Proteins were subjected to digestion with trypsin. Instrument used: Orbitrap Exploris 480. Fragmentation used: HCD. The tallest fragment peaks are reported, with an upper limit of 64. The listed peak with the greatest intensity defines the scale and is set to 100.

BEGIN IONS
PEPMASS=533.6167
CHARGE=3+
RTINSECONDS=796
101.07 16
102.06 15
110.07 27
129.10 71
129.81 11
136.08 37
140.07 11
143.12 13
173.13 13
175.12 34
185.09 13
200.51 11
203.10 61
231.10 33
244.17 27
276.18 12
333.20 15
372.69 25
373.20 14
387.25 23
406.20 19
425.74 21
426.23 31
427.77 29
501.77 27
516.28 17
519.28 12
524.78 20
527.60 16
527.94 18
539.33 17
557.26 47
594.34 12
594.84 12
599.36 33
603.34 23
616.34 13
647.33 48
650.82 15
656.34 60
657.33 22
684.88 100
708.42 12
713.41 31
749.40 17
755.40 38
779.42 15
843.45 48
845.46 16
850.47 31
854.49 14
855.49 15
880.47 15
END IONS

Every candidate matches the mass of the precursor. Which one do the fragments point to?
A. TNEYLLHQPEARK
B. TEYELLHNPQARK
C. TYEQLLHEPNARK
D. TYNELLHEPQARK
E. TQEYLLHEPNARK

TEYELLHNPQARK, listed as B. Match counts for b and y ions: 1 for A, 8 for B, 3 for C, 2 for D and 2 for E.

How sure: 99%
Fragment assignments: 101.07 immonium Q, 102.06 immonium E, 110.07 immonium H, 129.10 y1-H2O, 136.08 immonium Y, 203.10 a2, 231.10 b2, 406.20 int YEL, 425.74 y7 2+, 527.60 p-H2O 3+, 527.94 p-NH3 3+, 594.34 y10-H2O 2+, 594.84 y10-NH3 2+, 599.36 y5, 603.34 y10 2+, 684.88 y11 2+, 713.41 y6, 749.40 y12 2+, 850.47 y7